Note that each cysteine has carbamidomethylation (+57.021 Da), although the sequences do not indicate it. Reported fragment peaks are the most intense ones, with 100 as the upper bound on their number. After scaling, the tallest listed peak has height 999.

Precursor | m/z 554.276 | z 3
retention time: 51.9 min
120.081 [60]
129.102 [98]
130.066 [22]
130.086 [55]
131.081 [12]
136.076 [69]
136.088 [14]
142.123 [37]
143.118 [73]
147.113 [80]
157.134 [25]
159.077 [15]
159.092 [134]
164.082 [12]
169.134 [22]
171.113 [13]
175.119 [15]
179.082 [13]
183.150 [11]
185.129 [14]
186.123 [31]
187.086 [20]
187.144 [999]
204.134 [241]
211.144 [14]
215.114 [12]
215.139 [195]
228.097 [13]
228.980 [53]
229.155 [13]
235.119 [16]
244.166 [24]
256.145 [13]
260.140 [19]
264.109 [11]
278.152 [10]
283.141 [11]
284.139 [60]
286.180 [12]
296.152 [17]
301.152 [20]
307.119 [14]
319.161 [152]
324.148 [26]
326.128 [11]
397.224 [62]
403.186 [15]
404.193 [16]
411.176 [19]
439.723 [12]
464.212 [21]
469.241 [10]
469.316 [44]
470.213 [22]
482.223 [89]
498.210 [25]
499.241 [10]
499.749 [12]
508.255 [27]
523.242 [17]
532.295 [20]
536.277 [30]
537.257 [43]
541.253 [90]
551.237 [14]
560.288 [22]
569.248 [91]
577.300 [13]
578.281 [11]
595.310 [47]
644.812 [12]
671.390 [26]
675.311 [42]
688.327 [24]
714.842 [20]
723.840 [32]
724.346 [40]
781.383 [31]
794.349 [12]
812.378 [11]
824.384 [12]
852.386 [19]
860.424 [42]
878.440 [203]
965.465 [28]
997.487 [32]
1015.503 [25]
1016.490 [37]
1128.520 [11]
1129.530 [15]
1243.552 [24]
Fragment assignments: y1+ at 147.113, y2+ at 204.134, y3+ at 319.161, y4+ at 482.223, y5+ at 595.310, y6+ at 781.383, y7+ at 878.440, y7++ at 439.723, y8+ at 1015.503, y8++ at 508.255, y10++ at 644.812, y11++ at 688.327, y12++ at 723.840, b2+ at 215.139, b3+ at 286.180, y1-H2O+ at 129.102, y1-NH3+ at 130.086, y2-H2O+ at 186.123, y3-H2O+ at 301.152, y4-H2O+ at 464.212, y5-NH3+ at 578.281, y12-H2O++ at 714.842, a2+ at 187.144, int. AS-CO at 131.081, int. LA-CO at 157.134, int. AS at 159.077, int. LA at 185.129, int. HP at 235.119, int. PW-CO at 256.145, int. PW at 284.139, int. WH-CO at 296.152, int. WH at 324.148, int. PWL at 397.224, int. SWH at 411.176, int. SSWH at 498.210, int. PWLY at 560.288, int. PWLYN[Deamidated] at 675.311, imm(Y) at 136.076, imm(W) at 159.092, y12++ isotope at 724.346
Best match: TLASSWHPWLYN[Deamidated]GK
Est. probability: 0.99
Close rivals: none
PTMs: deamidation on N12 | Molecular formula: C79H109N19O21 | Theoretical neutral mass: 1659.8045 Da | Bond coverage: 11 of 13 | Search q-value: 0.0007 | Observed mass: 1659.806 Da | Residues the ladder does not order: T1-L2, S5-W6

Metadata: Conditions of this sample: organism: Metallosphaera javensis; material: whole cells; treatment: none (host monoculture). The proteins had been digested by trypsin. Acquired on Orbitrap Exploris 480 with HCD.